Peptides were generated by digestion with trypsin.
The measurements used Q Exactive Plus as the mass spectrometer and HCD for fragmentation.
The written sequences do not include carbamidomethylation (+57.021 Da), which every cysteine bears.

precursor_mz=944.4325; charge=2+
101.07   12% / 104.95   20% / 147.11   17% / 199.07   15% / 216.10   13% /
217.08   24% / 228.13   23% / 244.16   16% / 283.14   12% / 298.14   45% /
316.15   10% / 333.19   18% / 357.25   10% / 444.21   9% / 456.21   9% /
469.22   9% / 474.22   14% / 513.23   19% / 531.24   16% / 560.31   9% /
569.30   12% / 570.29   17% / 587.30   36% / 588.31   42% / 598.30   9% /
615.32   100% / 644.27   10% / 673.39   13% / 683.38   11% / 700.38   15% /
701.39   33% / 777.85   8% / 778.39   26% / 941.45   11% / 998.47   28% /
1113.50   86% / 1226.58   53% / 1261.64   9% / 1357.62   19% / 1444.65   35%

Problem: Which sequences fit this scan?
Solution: DTVQSMLN(deam)GYYPNAWK, 99%

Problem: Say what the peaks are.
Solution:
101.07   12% imm Q / 104.95   20% unknown / 147.11   17% y1 / 199.07   15% b2-H2O / 216.10   13% QS internal /
217.08   24% b2 / 228.13   23% VQ internal / 244.16   16% unknown / 283.14   12% PNA internal / 298.14   45% b3-H2O /
316.15   10% b3 / 333.19   18% y2 / 357.25   10% unknown / 444.21   9% b4 / 456.21   9% unknown /
469.22   9% PNAW internal / 474.22   14% unknown / 513.23   19% b5-H2O / 531.24   16% b5 / 560.31   9% unknown /
569.30   12% unknown / 570.29   17% unknown / 587.30   36% unknown / 588.31   42% unknown / 598.30   9% y5-NH3 /
615.32   100% y5 / 644.27   10% b6-H2O / 673.39   13% unknown / 683.38   11% unknown / 700.38   15% unknown /
701.39   33% unknown / 777.85   8% y13-H2O 2+ / 778.39   26% y6 / 941.45   11% y7 / 998.47   28% y8 /
1113.50   86% y9 / 1226.58   53% y10 / 1261.64   9% unknown / 1357.62   19% y11 / 1444.65   35% y12

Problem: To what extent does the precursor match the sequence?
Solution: Error -0.2 ppm vs. calculated m/z 944.4327.

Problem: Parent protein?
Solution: glucan 1,3-beta-glucosidase (MARPO_0075s0023, A0A2R6WM16), residues 196 to 211.

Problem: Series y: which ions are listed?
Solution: y1, y2, y5, y6, y7, y8, y9, y10, y11 and y12.